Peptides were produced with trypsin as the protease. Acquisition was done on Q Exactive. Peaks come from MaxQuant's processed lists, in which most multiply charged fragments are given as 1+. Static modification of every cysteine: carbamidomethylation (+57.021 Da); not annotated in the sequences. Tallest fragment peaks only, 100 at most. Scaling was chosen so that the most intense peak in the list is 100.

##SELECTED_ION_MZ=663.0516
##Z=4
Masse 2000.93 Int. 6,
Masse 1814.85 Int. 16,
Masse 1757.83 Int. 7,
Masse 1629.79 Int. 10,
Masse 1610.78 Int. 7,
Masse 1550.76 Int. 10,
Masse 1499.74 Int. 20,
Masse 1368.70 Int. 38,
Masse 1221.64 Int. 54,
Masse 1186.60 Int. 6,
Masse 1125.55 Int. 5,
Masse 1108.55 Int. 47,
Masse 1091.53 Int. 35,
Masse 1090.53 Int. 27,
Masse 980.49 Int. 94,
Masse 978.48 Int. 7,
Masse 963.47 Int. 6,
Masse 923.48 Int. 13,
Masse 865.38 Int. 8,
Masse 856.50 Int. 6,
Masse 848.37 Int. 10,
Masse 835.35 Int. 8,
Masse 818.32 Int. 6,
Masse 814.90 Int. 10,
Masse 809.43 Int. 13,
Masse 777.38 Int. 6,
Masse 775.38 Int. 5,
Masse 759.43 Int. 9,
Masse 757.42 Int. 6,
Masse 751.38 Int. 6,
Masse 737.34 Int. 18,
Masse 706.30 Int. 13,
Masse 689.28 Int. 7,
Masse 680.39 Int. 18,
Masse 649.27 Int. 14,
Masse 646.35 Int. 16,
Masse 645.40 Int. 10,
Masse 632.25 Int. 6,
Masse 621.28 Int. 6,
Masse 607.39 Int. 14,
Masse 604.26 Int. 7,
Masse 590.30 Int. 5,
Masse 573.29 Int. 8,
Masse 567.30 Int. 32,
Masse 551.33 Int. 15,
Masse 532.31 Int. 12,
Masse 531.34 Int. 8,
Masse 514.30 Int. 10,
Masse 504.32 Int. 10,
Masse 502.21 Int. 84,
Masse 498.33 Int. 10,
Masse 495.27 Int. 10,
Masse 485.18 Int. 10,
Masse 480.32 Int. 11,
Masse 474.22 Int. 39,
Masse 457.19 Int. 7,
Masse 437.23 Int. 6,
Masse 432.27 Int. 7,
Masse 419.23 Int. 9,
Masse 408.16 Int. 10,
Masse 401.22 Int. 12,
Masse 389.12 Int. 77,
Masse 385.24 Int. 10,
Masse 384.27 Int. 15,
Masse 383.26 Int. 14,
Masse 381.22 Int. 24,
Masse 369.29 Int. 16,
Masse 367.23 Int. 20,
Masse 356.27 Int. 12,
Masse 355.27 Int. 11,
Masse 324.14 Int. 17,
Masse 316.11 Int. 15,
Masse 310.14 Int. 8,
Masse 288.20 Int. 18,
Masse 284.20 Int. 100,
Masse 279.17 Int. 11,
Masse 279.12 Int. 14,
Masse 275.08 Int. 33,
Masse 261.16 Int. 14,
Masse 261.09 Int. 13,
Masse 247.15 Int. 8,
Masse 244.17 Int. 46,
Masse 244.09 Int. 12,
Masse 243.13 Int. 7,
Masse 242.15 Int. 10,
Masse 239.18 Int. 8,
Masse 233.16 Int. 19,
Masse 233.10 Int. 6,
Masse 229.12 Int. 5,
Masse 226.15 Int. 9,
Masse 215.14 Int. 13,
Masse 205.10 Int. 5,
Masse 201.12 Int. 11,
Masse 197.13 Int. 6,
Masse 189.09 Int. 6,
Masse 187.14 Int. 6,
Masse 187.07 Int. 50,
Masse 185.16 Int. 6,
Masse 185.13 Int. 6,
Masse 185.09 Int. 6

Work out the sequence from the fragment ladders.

In neutral form, the 4+ precursor at m/z 663.0516 has a mass of 2648.177 Da.

y series | from C-terminus | start H2O + H+ (19.018):
y2 244.17: +225.15 = a gap (could be K + P, in either order)
y3 381.22: +137.05 = H
y4 567.30: +186.08 = W
y5 680.39: +113.09 = L/I
y6 809.43: +129.04 = E
y7 923.48: +114.05 = N
y8 980.49: +57.01 = G
y9 1108.55: +128.06 = Q
y10 1221.64: +113.09 = L/I
y11 1368.70: +147.06 = F
y12 1499.74: +131.04 = M
y14 1757.83: +258.09 = perhaps E + E
y15 1814.85: +57.02 = G
y? 2000.93: +186.08 = a gap (could be W, or A + D, or E + G, in either order)
MH+ minus the last y ion: 648.25 = a gap (residues unknown)

b ladder, read from the N-terminal end, beginning with a proton (1.007):
b2 275.08: +274.07 = a gap (could be C(+57.02) + N, in either order)
b3 389.12: +114.04 = N
b4 502.21: +113.09 = L/I
b5 649.27: +147.06 = F
b6 706.30: +57.03 = G
b7 835.35: +129.05 = E

From these steps alone: <gap 274.07>NLFGEG<gap 258.09>MFLQGNELWH<gap 225.15>. Each L may be isoleucine.

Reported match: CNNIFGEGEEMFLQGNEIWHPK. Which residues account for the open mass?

Gap 274.07 -> C[+57.0215]N (274.074)
Gap 258.09 -> EE (258.085)
Gap 225.15 -> PK (225.148)
Whole peptide: calculated 2648.179 Da, measured 2648.177.

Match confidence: 0.99
Annotated peaks:
GE internal	187.07
FG internal	205.10
EI-CO internal	215.14
y2-H2O	226.15
EM-CO internal	233.10
IF-CO internal	233.16
LQ internal	242.15
EI internal	243.13
NE internal	244.09
y2	244.17
EM internal	261.09
IF internal	261.16
b2	275.08
MF internal	279.12
EGE internal	316.11
WH internal	324.14
y3	381.22
b3	389.12
EMF internal	408.16
IWH internal	437.23
a4	474.22
b4-NH3	485.18
b4	502.21
y4	567.30
a5	621.28
b5-NH3	632.25
b5	649.27
y5	680.39
b6-NH3	689.28
b6	706.30
y6	809.43
y13(2+)	814.90
b7-NH3	818.32
b7	835.35
y7	923.48
y8-NH3	963.47
y8	980.49
y9-H2O	1090.53
y9-NH3	1091.53
y9	1108.55
y10	1221.64
y11	1368.70
y12	1499.74
y13-H2O	1610.78
y14	1757.83
y15	1814.85
y17	2000.93